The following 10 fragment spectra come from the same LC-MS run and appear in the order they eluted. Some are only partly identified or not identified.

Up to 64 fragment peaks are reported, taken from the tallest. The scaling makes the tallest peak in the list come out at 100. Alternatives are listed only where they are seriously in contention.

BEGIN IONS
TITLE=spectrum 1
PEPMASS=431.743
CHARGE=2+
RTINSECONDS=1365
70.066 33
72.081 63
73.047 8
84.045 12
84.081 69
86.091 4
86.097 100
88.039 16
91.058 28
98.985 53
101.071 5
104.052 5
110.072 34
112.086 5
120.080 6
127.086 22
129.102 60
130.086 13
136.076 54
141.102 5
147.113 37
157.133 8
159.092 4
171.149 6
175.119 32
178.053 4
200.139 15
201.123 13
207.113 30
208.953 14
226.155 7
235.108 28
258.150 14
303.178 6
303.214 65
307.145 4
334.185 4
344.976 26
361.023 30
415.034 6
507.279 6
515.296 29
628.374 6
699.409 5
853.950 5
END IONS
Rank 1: YALPDKR
How sure: 75%
Explained peaks:
immonium L/I 86.097
immonium K-NH3 84.081
y2 303.214
immonium Y 136.076
immonium P 70.066
y1 175.119
a2 207.113
y4 515.296
b2 235.108
immonium D 88.039
y4++ 258.150
y5 628.374
y6 699.409
immonium R-NH3 112.086

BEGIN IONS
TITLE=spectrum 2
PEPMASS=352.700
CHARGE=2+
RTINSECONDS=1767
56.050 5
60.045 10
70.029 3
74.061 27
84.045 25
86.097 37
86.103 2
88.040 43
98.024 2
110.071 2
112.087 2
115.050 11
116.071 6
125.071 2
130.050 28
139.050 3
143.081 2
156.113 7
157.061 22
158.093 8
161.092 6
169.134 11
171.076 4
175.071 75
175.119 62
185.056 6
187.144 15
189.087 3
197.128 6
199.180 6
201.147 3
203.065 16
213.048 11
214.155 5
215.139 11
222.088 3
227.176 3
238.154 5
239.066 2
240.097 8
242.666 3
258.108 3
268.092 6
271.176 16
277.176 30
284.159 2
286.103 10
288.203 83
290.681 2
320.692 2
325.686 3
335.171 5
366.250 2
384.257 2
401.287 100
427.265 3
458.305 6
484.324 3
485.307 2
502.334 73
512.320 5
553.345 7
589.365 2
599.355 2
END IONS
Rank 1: not identified

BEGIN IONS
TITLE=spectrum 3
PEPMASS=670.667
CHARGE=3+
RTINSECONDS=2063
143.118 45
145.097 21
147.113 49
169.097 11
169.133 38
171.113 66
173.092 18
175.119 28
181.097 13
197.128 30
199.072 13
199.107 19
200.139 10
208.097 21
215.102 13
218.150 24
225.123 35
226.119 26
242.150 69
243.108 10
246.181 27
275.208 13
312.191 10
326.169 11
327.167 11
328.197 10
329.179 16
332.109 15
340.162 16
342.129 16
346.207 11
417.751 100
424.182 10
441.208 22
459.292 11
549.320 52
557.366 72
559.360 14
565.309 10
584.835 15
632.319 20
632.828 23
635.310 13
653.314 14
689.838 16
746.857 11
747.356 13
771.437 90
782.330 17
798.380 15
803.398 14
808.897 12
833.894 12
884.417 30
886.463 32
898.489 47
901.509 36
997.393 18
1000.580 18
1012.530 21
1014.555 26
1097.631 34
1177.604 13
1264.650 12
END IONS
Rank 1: no confident match

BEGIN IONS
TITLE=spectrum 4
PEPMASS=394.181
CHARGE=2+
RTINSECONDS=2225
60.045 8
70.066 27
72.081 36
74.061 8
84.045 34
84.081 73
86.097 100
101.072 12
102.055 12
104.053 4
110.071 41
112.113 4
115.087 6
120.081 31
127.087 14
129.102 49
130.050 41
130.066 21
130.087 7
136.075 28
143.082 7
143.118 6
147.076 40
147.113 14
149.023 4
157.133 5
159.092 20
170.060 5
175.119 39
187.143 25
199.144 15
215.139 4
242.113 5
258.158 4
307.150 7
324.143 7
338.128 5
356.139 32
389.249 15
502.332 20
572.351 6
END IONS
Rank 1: unassigned

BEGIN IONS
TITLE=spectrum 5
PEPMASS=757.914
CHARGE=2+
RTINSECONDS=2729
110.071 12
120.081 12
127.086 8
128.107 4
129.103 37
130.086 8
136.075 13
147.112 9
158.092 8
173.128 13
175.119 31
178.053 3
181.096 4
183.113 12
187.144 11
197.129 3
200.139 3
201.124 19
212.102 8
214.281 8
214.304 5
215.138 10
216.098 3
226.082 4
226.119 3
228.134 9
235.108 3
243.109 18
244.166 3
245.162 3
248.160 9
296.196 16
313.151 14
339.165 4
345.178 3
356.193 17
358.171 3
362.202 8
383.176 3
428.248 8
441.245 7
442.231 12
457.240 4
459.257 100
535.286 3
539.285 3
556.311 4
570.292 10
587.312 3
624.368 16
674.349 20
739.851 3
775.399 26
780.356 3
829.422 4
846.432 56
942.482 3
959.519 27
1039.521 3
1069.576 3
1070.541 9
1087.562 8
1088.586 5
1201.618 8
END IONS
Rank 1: VTLNQLATSQPNTK
How sure: 99%
Matched intensity: 78%
Backbone bonds with an ion: 12 of 13
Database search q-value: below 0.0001
Explained peaks:
y4 459.257
y8 846.432
y1-H2O 129.103
y9 959.519
y7 775.399
y6 674.349
b2 201.124
int(NQ) 243.109
int(LNQ) 356.193
b3-H2O 296.196
int(SQP) 313.151
a2 173.128
b2-H2O 183.113
y4-NH3 442.231
int(TL-CO) 187.144
y5-NH3 570.292
int(TL) 215.138
y2 248.160
y10-NH3 1070.541
int(LN) 228.134
y1 147.112
y11 1201.618
y10 1087.562
y3 362.202
y1-NH3 130.086
b4 428.248
int(PN) 212.102
y4-H2O 441.245
int(TLNQ) 457.240
b5 556.311
y8-NH3 829.422
y9-NH3 942.482
int(TL-H2O) 197.129
y10-H2O 1069.576
b5-NH3 539.285
int(SQ) 216.098
y3-NH3 345.178
y10-H2O++ 535.286
y5 587.312
int(QP) 226.119
int(LN-CO) 200.139

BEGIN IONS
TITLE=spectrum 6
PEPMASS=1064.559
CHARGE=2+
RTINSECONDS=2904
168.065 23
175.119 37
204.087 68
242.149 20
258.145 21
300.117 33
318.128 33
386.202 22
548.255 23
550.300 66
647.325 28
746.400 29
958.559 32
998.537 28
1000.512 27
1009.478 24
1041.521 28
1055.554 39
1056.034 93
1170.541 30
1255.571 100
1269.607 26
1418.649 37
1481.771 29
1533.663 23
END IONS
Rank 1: unassigned

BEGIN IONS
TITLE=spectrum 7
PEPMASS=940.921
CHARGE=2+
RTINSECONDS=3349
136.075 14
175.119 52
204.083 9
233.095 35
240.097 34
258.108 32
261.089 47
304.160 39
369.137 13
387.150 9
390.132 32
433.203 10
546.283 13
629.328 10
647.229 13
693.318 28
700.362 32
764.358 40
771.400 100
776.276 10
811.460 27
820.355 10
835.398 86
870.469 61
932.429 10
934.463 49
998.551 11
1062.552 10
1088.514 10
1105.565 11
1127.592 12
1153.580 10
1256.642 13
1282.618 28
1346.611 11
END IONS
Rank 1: unknown

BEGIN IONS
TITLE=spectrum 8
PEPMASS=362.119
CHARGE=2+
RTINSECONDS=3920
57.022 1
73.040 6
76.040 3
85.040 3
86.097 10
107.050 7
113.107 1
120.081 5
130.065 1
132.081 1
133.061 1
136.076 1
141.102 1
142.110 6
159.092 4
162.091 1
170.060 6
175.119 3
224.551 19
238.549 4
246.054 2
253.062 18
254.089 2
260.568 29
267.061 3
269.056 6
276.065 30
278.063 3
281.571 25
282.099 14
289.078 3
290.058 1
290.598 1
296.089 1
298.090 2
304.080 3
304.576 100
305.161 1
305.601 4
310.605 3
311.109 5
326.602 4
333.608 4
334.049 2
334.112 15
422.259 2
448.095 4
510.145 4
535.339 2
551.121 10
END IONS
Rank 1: no confident match

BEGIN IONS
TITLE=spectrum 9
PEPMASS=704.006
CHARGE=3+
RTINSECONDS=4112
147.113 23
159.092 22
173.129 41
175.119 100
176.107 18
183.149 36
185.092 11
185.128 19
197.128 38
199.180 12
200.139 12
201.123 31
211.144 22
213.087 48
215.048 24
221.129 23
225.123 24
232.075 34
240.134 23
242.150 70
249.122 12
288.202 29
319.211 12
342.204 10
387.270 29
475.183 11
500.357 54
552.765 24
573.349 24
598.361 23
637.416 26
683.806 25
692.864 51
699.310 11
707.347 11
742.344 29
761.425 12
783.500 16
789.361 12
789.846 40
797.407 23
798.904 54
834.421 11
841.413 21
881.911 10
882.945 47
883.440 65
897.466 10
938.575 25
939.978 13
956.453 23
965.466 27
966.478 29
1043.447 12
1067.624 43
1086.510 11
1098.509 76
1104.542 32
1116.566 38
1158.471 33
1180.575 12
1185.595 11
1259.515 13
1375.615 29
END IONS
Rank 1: AC[Carbamidomethyl]NPAPDIFTFDSETLRR
How sure: 90%
Matched intensity: 22%
Backbone bonds with an ion: 7 of 17
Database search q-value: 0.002
Explained peaks:
y1 175.119
y15++ M+1 883.440
y13++ 798.904
y11++ 692.864
y15++ 882.945
b2 232.075
y16++ 939.978
y6 761.425
y14++ 834.421

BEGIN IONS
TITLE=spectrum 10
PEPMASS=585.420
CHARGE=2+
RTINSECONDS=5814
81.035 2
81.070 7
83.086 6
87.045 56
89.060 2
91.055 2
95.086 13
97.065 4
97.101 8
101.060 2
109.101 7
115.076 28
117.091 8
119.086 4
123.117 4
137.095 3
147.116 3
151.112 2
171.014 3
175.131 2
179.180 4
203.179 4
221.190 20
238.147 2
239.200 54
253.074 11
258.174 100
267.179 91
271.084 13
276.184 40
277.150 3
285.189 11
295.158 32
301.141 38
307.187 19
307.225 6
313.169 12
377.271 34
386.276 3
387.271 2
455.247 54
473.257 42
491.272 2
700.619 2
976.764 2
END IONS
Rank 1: none found

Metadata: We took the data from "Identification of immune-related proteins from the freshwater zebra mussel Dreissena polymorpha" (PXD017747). The sample was prepared from Dreissena polymorpha. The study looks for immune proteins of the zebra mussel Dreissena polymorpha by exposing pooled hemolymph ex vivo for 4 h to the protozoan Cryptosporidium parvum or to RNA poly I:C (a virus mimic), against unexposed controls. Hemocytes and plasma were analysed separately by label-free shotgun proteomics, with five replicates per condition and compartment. The protease here was trypsin. Instrument used: Q Exactive HF.